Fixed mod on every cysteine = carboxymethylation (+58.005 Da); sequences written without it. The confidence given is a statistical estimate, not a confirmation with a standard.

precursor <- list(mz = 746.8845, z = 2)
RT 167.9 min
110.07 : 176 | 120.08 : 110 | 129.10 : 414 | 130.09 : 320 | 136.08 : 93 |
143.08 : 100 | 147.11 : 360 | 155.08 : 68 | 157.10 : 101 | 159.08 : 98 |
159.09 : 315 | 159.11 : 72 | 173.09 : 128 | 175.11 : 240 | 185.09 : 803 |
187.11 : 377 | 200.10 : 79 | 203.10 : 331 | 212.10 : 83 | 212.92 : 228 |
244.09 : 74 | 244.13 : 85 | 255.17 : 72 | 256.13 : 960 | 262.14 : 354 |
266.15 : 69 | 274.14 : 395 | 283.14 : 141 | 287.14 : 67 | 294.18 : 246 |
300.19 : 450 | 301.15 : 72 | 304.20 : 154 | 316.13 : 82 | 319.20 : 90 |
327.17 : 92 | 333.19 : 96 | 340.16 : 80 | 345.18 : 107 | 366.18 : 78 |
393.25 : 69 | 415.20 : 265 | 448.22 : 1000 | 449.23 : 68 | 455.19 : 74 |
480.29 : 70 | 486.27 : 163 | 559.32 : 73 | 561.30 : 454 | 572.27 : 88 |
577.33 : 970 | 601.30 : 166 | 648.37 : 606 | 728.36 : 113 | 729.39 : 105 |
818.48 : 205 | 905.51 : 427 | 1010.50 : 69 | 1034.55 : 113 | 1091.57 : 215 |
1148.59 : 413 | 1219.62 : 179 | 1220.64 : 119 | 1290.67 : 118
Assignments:
577.33	y5+
256.13	b3-H2O+
185.09	b2-H2O+
648.37	y6+
905.51	y9+
129.10	y1-H2O+
1148.59	y12+
274.14	b3+
187.11	int(SV)
147.11	y1+
203.10	b2+
130.09	y1-NH3+
294.18	y2+
175.11	a2+
1091.57	y11+
818.48	y8+
1219.62	y13+
173.09	int(TA)
1290.67	y14+
1034.55	y10+
120.08	imm(F)
345.18	b4+
143.08	int(AA)
159.08	int(SA)
327.17	b4-H2O+
244.13	int(TAA)
200.10	int(AAG)
244.09	int(GGE)
559.32	y5-H2O+
159.11	int(SV-CO)
301.15	int(TAAG)
480.29	y4+
393.25	y3+
155.08	int(TA-H2O)
Rank 1: TTAAGGESAVAPSVFK (99%)
Mods: none; Formula: C65H105N17O23; Calculated monoisotopic mass: 1491.7569 Da; Error: -1.7 ppm; Matched intensity: 62%; Bond coverage: 13 of 15; Protein's organism: Callithrix jacchus; Measured neutral mass: 1491.754 Da; Residues the ladder does not order: A9-V10

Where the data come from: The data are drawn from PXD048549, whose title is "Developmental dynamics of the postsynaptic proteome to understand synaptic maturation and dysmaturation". Species in the dataset: Callithrix jacchus and Mus musculus. Sample conditions: health: normal; time: adult; extract: postsynaptic density fraction. The digest was prepared with trypsin. Acquisition: HCD on Q Exactive HF-X.